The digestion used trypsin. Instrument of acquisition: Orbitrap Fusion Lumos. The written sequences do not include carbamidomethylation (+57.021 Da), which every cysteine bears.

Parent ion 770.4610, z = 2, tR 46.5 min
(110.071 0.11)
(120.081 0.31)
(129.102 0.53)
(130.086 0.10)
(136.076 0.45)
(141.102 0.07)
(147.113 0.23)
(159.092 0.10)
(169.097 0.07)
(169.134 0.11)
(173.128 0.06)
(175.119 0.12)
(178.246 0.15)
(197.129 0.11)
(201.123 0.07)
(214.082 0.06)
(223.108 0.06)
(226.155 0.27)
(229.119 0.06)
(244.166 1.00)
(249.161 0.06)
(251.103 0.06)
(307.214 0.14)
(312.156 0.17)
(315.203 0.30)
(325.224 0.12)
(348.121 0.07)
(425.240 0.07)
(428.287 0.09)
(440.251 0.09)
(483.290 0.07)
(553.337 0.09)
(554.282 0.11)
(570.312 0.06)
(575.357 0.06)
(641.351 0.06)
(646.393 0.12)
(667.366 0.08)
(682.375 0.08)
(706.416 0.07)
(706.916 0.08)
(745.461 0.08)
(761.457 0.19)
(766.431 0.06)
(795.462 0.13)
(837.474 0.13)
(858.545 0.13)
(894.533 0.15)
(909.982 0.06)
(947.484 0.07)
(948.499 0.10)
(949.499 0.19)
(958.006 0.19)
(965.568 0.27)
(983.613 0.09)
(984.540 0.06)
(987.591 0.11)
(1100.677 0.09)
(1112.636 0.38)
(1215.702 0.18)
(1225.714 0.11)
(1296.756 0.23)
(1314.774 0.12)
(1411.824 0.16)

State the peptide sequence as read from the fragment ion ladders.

The precursor m/z of 770.4610 at charge 2+ translates to a neutral mass of 1538.907 Da.

y series, read from the C-terminus, beginning at water plus a proton (19.018):
y1 147.113: +128.095 = K
y2 244.166: +97.053 = P
y3 315.203: +71.037 = A
y4 428.287: +113.084 = L/I
y5 575.357: +147.070 = F
y6 646.393: +71.036 = A
y7 745.461: +99.068 = V
y8 858.545: +113.084 = L/I
y9 987.591: +129.046 = E
y10 1100.677: +113.086 = L/I
y11 1215.702: +115.025 = D
y12 1314.774: +99.072 = V
y13 1411.824: +97.050 = P
From the final y ion to the whole peptide (MH+): 128.09 = K

We read the b series from the N-terminus, starting from a proton (1.007):
b2 226.155: +225.148 = a mass that would fit K + P
b3 325.224: +99.069 = V
b4 440.251: +115.027 = D
b5 553.337: +113.086 = L/I
b6 682.375: +129.038 = E
b7 795.462: +113.087 = L/I
b8 894.533: +99.071 = V
b9 965.568: +71.035 = A
b10 1112.636: +147.068 = F
b11 1225.714: +113.078 = L/I
b12 1296.756: +71.042 = A
Gap between the last b ion and the whole peptide (MH+, less water): 225.15 = a mass that would fit K + P

Record: peptide KPVDLEIVAFIAPK, matched; mass 1538.907 Da, calculated. The mass differences alone cannot distinguish L from I.

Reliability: high
Annotated peaks: F immonium 120.081; y1-H2O 129.102; y1-NH3 130.086; int AP-CO 141.102; y1 147.113; int AP 169.097; int PV-CO 169.134; int PV 197.129; int DL-CO 201.123; b2 226.155; int DL 229.119; y2 244.166; b3-H2O 307.214; int PVD 312.156; y3 315.203; b3 325.224; int PVDL 425.240; y4 428.287; b4 440.251; b9++ 483.290; b5 553.337; int PVDLE 554.282; y5 575.357; y6 646.393; int PVDLEI 667.366; b6 682.375; y13++ 706.416; y13++ M+1 706.916; y7 745.461; precursor-H2O++ 761.457; b7 795.462; y8 858.545; b8 894.533; b9 965.568; y9 987.591; y10 1100.677; b10 1112.636; y11 1215.702; b11 1225.714; b12 1296.756; y12 1314.774; y13 1411.824